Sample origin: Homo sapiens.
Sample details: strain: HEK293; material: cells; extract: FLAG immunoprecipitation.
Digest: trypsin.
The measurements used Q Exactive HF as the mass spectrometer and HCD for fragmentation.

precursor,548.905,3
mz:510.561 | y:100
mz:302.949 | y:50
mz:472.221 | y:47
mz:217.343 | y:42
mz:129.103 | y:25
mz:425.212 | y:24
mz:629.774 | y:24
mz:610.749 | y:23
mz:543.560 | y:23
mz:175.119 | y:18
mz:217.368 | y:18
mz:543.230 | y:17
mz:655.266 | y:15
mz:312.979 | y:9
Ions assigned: 175.119 y1 | 425.212 y3 | 472.221 y11^3 | 510.561 y12^3 | 543.230 precursor-NH3^3 | 543.560 precursor-NH3^3 13C | 610.749 b10^2 | 629.774 y10^2 | 655.266 y5
Sequence: DDRSWSSRDDYSR
Conf.: 0.90
Lower-ranked matches: nothing close
Molecular formula: C66H97N23O27 | Monoisotopic mass: 1643.6924 Da | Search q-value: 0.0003 | Taxon: Homo sapiens | Measured neutral mass: 1643.693 Da